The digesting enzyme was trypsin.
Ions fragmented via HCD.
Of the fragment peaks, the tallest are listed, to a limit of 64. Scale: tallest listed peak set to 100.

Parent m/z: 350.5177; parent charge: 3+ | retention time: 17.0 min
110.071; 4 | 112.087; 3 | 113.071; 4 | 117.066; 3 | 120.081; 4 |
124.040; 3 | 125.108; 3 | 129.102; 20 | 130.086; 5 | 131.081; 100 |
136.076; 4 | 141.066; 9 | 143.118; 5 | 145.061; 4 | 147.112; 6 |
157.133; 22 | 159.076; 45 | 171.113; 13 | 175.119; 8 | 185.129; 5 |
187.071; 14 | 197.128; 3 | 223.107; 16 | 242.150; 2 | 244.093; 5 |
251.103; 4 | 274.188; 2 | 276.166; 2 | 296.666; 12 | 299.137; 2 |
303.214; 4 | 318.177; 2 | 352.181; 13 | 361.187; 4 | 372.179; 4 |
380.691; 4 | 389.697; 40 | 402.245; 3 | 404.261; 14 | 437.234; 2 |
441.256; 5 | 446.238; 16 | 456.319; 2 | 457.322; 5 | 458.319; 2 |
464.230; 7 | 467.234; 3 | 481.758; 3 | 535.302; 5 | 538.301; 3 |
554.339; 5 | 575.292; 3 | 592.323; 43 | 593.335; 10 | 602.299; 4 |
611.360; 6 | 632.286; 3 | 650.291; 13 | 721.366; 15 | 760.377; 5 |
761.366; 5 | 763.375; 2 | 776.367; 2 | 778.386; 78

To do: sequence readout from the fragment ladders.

The precursor appears at m/z 350.5177 with charge 3+; its neutral mass is 1048.531 Da.

y series, C-terminal end first, starting from the mass of water plus a proton (19.018):
y1 147.112: +128.094 = K
y2 303.214: +156.102 = R
y3 404.261: +101.047 = T
y4 535.302: +131.041 = M
y5 592.323: +57.021 = G
y6 721.366: +129.043 = E
y7 778.386: +57.020 = G
From the final y ion to the whole peptide (MH+): 271.15 = an unresolved gap

That gives {271.15}GEGMTRK; these steps do not settle the rest.

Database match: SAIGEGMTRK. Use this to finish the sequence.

271.15 = SAI (calculated 271.153)
Whole peptide: calculated 1048.534 Da, measured 1048.531.

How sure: 99%
Interpreted peaks:
112.087 → R-NH3 immonium
129.102 → y1-H2O
130.086 → y1-NH3
131.081 → a2
141.066 → b2-H2O
143.118 → internal-IG-CO
147.112 → y1
157.133 → internal-AI-CO
159.076 → b2
171.113 → internal-IG
185.129 → internal-AI
187.071 → internal-GE
242.150 → internal-AIG
244.093 → internal-GEG
296.666 → y5 2+
303.214 → y2
352.181 → y6-H2O 2+
361.187 → y6 2+
380.691 → y7-H2O 2+
389.697 → y7 2+
404.261 → y3
437.234 → y8-H2O 2+
446.238 → y8 2+
481.758 → y9 2+
535.302 → y4
575.292 → y5-NH3
592.323 → y5
721.366 → y6
760.377 → y7-H2O
761.366 → y7-NH3
778.386 → y7